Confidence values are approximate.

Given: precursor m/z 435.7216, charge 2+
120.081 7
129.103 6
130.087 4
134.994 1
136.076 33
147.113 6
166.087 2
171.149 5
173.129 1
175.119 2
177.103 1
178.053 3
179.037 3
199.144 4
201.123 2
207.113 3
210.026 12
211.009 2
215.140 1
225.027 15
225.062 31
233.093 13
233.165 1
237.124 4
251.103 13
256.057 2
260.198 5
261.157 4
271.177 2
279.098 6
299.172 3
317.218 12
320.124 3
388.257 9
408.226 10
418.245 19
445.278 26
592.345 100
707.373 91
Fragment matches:
y(1)+ +K 147.113
y(2)+ +L 260.198
y(3)+ +G 317.218
y(4)+ +A 388.257
y(5)+ +G 445.278
y(6)+ +F 592.345
y(7)+ +D 707.373
b(2)+ +YD 279.098
y(1)-H2O+ 129.103
y(1)-NH3+ 130.087
a(2)+ 251.103
int. GAGL 299.172
int. DFG 320.124
imm(F) 120.081
imm(Y) 136.076
Candidates:
* YDFGAGLK, probability 0.99
Mods: none; Molecular formula: C41H59N9O12; Calculated monoisotopic mass: 869.4283 Da; Explained intensity: 69%; Taxon: Homo sapiens

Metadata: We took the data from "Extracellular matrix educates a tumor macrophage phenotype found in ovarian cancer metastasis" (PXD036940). The sample is from Homo sapiens. Conditions of this sample: clinical group: ovarian cancer metastasis; extract: ECM enrichment, urea solubilization, trypsin digest. The digesting enzyme was trypsin. Mass spectrometer used: Q Exactive.